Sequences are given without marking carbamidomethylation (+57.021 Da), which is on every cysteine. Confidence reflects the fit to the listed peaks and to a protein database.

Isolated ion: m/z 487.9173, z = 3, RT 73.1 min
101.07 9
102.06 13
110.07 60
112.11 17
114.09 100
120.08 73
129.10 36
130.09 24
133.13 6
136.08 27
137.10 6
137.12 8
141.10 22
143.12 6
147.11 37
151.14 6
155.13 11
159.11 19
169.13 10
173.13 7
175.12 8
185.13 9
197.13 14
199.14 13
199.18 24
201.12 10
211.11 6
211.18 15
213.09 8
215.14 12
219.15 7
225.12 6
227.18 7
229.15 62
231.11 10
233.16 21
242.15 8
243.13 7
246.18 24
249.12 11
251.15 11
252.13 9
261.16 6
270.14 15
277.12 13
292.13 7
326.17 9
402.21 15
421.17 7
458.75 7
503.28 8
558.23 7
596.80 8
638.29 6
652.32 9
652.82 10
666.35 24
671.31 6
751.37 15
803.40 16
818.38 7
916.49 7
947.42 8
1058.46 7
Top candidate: [Acetyl]-VQFELHYQEVK
Match confidence: very high
Mods: acetylation on the N-terminus
Chemical formula: C68H100N16O20
Calculated mass: 1460.7300 Da
Precursor mass error: +0.1 ppm
Intensity explained: 67%
Protein match: Inter-alpha-trypsin inhibitor heavy chain H2 (ITIH2, P19823)
Protein positions: 177-187
Protein's organism: Homo sapiens
Order not fixed by the main ion series: V1-Q2, F3-E4, Q8-E9
Identified fragments: 101.07 (imm Q); 102.06 (imm E); 110.07 (imm H); 114.09 (a1); 120.08 (imm F); 129.10 (y1-18); 130.09 (y1-17); 136.08 (imm Y); 147.11 (y1); 215.14 (int(EL-28)); 225.12 (int(EL-18)); 229.15 (y2-17); 242.15 (a2); 243.13 (int(EL)); 246.18 (y2); 249.12 (int(FE-28)); 251.15 (int(LH)); 252.13 (b2-18); 270.14 (b2); 277.12 (int(FE)); 292.13 (int(YQ)); 402.21 (y6^2); 421.17 (int(YQE)); 458.75 (y7^2); 503.28 (y4); 558.23 (int(HYQE)); 596.80 (y9^2); 652.32 (y10-17^2); 652.82 (y10-17^2 13C); 666.35 (y5); 803.40 (y6); 916.49 (y7)

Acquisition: The sample comes from Homo sapiens. Sample details: strain: SH-SY5Y; material: cells; genotype: tetracycline-inducible TrkA expression, induced; treatment: NGF, unstimulated control (SILAC mix); method: Q Exactive, triple SILAC labelling; extract: whole proteome, fractionated; silac time points: 0, 24, 48 h; fraction: F1. Proteins were subjected to digestion with trypsin. Fragmentation by HCD.